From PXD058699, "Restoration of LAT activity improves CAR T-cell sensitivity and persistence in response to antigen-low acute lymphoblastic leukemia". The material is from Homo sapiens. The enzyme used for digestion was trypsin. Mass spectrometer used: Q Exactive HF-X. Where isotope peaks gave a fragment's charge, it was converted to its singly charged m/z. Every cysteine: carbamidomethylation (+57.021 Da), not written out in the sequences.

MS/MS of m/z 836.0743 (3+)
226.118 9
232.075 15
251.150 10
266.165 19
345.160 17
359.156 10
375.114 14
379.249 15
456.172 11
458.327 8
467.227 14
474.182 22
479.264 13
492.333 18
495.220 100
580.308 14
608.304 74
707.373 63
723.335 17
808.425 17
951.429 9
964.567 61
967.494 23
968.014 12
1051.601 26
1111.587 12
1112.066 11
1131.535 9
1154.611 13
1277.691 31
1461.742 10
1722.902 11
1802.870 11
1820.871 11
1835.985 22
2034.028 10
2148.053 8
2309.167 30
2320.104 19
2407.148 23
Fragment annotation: 266.165 -> y2 +DK[Label:2H(4)]; 379.249 -> y3 +I; 492.333 -> y4 +I; 964.567 -> y8; 1051.601 -> y9 +S; 1277.691 -> y11 +PE; 1820.871 -> y15; 967.494 -> y16^2 +I; 2148.053 -> y18 +DV; 2320.104 -> y20 +GD; 2407.148 -> y21 +S; 359.156 -> b4; 474.182 -> b5 +D; 1461.742 -> y13-98; 1722.902 -> y15-98; 1802.870 -> y15-18; 1835.985 -> y16-98; 2309.167 -> y21-98; 226.118 -> b3-18; 456.172 -> b5-18; 1131.535 -> b11-98; 375.114 -> int SGDD
Rank 1: VSGDDVIEK[Label:2H(4)]DS[Phospho]PESPFEVIIDK[Label:2H(4)] (0.99)
Modified residues: a SILAC label on K9, phosphorylation on S11 and a SILAC label on K22 | Precursor mass error: -0.2 ppm | Bond coverage: 12 of 21 | Residues whose order the peaks leave open: G3-D4, E8-S11, P12-E13, P15-V18, D21-K22